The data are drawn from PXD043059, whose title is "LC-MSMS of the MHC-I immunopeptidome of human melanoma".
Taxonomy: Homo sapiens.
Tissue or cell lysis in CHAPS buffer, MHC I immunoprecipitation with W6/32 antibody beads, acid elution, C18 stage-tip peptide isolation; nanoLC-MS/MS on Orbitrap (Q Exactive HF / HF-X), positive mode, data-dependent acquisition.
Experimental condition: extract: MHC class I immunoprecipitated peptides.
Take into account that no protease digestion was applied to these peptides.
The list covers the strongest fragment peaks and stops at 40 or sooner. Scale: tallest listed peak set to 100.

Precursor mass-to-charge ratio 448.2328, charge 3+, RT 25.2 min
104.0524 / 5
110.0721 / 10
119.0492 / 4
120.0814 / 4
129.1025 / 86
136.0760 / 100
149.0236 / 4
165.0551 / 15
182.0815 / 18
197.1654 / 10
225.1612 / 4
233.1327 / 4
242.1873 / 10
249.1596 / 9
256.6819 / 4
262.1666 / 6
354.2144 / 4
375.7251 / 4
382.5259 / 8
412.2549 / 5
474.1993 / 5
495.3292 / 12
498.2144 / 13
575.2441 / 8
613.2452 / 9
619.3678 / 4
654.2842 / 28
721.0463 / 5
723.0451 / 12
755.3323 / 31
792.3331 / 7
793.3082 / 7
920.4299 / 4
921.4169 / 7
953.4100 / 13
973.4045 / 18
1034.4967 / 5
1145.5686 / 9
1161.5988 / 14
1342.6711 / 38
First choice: KLKSMTSRDNY, high
PTMs: none
Molecular formula: C56H95N17O19S
Calculated mass: 1341.6711 Da
Error: +4.1 ppm
Intensity explained: 47%
Protein's organism: Homo sapiens
Matched peaks:
104.0524 / 5 immonium M
110.0721 / 10 ?
119.0492 / 4 ?
120.0814 / 4 ?
129.1025 / 86 ?
136.0760 / 100 immonium Y
149.0236 / 4 ?
165.0551 / 15 ?
182.0815 / 18 y1
197.1654 / 10 ?
225.1612 / 4 b2-NH3
233.1327 / 4 ?
242.1873 / 10 b2
249.1596 / 9 ?
256.6819 / 4 ?
262.1666 / 6 ?
354.2144 / 4 ?
375.7251 / 4 ?
382.5259 / 8 ?
412.2549 / 5 ?
474.1993 / 5 ?
495.3292 / 12 ?
498.2144 / 13 ?
575.2441 / 8 ?
613.2452 / 9 ?
619.3678 / 4 ?
654.2842 / 28 y5
721.0463 / 5 ?
723.0451 / 12 ?
755.3323 / 31 y6
792.3331 / 7 ?
793.3082 / 7 ?
920.4299 / 4 ?
921.4169 / 7 ?
953.4100 / 13 ?
973.4045 / 18 y8
1034.4967 / 5 ?
1145.5686 / 9 ?
1161.5988 / 14 b10
1342.6711 / 38 parent